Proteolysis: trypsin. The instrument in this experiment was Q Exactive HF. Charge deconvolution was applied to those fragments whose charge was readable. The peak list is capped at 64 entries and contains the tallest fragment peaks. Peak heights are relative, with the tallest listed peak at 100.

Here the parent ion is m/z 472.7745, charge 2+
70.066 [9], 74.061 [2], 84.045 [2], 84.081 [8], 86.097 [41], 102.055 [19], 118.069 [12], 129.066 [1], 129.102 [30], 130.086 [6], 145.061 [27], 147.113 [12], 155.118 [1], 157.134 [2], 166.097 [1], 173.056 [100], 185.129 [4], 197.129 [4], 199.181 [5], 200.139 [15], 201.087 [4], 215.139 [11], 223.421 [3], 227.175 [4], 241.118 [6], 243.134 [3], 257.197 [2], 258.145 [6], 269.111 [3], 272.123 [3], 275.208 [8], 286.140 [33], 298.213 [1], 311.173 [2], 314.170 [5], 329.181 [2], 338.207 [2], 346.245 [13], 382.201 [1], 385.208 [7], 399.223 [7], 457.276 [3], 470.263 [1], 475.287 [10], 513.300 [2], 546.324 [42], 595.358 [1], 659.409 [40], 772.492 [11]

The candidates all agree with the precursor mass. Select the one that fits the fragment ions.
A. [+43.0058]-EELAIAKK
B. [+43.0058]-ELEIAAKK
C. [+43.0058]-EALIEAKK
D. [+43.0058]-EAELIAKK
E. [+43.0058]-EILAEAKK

Option E.

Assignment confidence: 0.90
Peak assignments:
immonium E-H2O	84.045
immonium K-NH3	84.081
immonium L/I	86.097
immonium E	102.055
y1-H2O	129.102
y1-NH3	130.086
a1	145.061
y1	147.113
int LA-CO	157.134
b1	173.056
int LA	185.129
int IL-CO	199.181
int AK	200.139
int AE	201.087
int IL	227.175
y2-H2O	257.197
a2	258.145
int AEA	272.123
y2	275.208
b2	286.140
int ILA	298.213
int EAK-H2O	311.173
int LAE	314.170
int EAK	329.181
y3	346.245
int LAEA	385.208
b3	399.223
y4-H2O	457.276
b4	470.263
y4	475.287
y5	546.324
y6	659.409
y7	772.492